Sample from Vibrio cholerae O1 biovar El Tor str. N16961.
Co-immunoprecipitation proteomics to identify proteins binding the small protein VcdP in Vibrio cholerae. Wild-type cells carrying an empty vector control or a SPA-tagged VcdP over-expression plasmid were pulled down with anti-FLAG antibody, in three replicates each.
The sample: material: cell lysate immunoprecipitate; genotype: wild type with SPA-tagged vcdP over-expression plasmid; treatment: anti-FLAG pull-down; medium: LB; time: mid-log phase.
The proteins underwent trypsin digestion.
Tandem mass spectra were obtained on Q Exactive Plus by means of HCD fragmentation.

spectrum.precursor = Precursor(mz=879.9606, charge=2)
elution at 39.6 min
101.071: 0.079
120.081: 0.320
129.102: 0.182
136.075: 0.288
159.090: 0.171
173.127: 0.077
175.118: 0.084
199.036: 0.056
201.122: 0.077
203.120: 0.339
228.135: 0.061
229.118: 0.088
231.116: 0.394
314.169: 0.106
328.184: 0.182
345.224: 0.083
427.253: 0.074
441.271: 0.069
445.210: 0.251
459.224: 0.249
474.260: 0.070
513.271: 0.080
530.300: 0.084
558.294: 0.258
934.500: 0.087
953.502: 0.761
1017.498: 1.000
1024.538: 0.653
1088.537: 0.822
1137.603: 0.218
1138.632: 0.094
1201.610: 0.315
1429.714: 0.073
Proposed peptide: MVVDLIAPIAM[Oxidation]DEGLR
Probability correct: 0.99
Modified residues: oxidation on M11
Calculated monoisotopic mass: 1757.9056 Da
Mass error: +0.6 ppm
Intensity explained: 74%
Precursor neutral mass: 1757.907 Da
Residues the ladder does not order: M1-V2, V3-D4, P8-D12, G14-L15
Assignments: [(175.12, "y1"), (345.22, "y3"), (474.26, "y4"), (1017.50, "y9"), (1088.54, "y10"), (1201.61, "y11"), (231.12, "b2"), (445.21, "b4"), (558.29, "b5"), (953.50, "y9-CH4SO"), (1024.54, "y10-CH4SO"), (203.12, "a2"), (530.30, "a5"), (201.12, "int. DL-CO"), (229.12, "int. DL"), (314.17, "int. VVD"), (328.18, "int. VDL"), (427.25, "int. VVDL"), (441.27, "int. VDLI")]